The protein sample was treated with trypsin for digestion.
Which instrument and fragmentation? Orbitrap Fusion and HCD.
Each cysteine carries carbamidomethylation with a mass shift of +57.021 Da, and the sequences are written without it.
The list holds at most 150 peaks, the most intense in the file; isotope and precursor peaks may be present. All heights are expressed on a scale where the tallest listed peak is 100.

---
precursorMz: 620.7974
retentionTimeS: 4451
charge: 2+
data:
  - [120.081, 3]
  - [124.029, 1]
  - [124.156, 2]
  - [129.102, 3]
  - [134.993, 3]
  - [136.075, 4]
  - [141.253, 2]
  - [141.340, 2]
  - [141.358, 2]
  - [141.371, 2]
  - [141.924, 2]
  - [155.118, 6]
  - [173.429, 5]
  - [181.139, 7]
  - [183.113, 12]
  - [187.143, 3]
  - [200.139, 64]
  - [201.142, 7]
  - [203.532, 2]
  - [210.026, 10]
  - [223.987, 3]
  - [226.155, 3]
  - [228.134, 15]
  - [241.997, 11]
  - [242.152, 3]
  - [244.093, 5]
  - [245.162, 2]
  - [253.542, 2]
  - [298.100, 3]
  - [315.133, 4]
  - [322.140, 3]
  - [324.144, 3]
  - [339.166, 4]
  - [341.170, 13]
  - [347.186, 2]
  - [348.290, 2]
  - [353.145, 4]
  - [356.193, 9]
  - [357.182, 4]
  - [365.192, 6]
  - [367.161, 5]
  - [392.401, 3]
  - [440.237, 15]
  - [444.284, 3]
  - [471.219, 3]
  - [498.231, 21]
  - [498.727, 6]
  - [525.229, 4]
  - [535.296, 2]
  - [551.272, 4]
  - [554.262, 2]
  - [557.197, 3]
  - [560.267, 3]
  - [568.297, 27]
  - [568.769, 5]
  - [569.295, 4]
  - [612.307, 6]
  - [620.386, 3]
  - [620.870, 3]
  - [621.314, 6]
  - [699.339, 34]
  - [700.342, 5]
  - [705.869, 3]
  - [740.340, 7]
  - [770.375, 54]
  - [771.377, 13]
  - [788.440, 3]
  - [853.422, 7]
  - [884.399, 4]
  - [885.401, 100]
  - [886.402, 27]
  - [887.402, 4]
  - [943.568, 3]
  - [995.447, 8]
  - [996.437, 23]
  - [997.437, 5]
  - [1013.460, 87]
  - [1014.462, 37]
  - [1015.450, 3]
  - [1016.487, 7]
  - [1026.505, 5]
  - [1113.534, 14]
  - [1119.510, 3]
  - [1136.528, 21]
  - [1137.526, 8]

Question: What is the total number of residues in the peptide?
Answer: 10 residues.

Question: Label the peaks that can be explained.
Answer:
y1	181.139
a2	200.139
a2 13C	201.142
b2	228.134
internal LQ	242.152
internal QD	244.093
internal QDA	315.133
y2-NH3	324.144
b3-NH3	339.166
y2	341.170
b3	356.193
y3	440.237
b4	471.219
y8-H2O²⁺	498.231
b5-NH3	525.229
y4-NH3	551.272
y4	568.297
y4 13C	569.295
y5	699.339
y5 13C	700.342
y6	770.375
y6 13C	771.377
y7	885.401
y7 13C	886.402
y7 13C2	887.402
y8-H2O	995.447
y8-NH3	996.437
y8-NH3 13C	997.437
y8	1013.460
y8 13C	1014.462

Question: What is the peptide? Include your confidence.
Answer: NLQDAMQVCR[+6.0201] (0.99)